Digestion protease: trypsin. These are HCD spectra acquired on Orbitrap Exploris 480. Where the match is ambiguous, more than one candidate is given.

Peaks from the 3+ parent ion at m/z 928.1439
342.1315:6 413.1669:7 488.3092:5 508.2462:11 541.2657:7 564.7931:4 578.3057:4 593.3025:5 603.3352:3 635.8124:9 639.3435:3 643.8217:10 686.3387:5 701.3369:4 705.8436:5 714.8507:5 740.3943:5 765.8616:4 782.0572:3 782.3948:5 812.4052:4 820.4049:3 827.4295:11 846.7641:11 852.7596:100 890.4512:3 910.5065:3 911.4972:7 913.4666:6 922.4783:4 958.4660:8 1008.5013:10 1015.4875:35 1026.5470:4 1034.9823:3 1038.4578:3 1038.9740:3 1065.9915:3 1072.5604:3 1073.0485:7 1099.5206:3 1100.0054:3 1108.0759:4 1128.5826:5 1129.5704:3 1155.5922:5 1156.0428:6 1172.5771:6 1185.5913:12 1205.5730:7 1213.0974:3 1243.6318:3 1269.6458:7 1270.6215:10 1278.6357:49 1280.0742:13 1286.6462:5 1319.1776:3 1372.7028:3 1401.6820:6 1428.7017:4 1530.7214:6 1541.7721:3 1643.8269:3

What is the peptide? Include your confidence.
LIPDEAKGTLTIEDTGIGMSHDELVK 99%

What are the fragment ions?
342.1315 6 internal-PDE
413.1669 7 internal-PDEA
488.3092 5 y4
508.2462 11 y9++
541.2657 7 internal-PDEAK
564.7931 4 y10++
578.3057 4 ?
593.3025 5 y11++
603.3352 3 y5
635.8124 9 ?
639.3435 3 b6
643.8217 10 y12++
686.3387 5 ?
701.3369 4 y13++
705.8436 5 ?
714.8507 5 ?
740.3943 5 y6
765.8616 4 y14++
782.0572 3 ?
782.3948 5 ?
812.4052 4 ?
820.4049 3 y23+++
827.4295 11 y7
846.7641 11 ?
852.7596 100 y24+++
890.4512 3 y25+++
910.5065 3 ?
911.4972 7 ?
913.4666 6 ?
922.4783 4 precursor-NH3+++
958.4660 8 y8
1008.5013 10 y19++
1015.4875 35 y9
1026.5470 4 ?
1034.9823 3 ?
1038.4578 3 ?
1038.9740 3 ?
1065.9915 3 ?
1072.5604 3 y20++
1073.0485 7 ?
1099.5206 3 ?
1100.0054 3 ?
1108.0759 4 y21++
1128.5826 5 y10
1129.5704 3 ?
1155.5922 5 ?
1156.0428 6 ?
1172.5771 6 y22++
1185.5913 12 y11
1205.5730 7 ?
1213.0974 3 ?
1243.6318 3 ?
1269.6458 7 y24-H2O++
1270.6215 10 ?
1278.6357 49 y24++
1280.0742 13 ?
1286.6462 5 y12
1319.1776 3 ?
1372.7028 3 ?
1401.6820 6 y13
1428.7017 4 ?
1530.7214 6 y14
1541.7721 3 ?
1643.8269 3 y15